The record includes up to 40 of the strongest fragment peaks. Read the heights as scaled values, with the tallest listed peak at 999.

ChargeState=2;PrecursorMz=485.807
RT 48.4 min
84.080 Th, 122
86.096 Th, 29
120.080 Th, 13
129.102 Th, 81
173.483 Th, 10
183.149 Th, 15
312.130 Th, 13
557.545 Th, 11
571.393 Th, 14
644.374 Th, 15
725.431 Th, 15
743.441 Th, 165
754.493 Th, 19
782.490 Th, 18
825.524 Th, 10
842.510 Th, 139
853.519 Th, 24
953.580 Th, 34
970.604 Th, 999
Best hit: KVGDRILAV [99%]
PTMs: none | Explained intensity: 88% | Cleavages seen: 5 of 8 | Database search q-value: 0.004 | Precursor neutral mass: 969.599 Da | Residues the ladder does not order: G3-D4, R5-L7
Peak identities:
571.393  y5
743.441  y7
842.510  y8
782.490  b7
853.519  b8
725.431  y7-18
754.493  a7
970.604  prec
84.080  Imm-K-17
86.096  Imm-L/I

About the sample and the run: Sample from Homo sapiens. Sample conditions: run type: fraction series; strain: SK-N-MC expressing HLA-A*02:01; material: cells; health: Ewing sarcoma; treatment: untreated; extract: HLA class I peptides (bb7.2 immunoprecipitation); fraction: 9. No protease step here; the peptides were measured undigested. Acquisition was done on Orbitrap Fusion.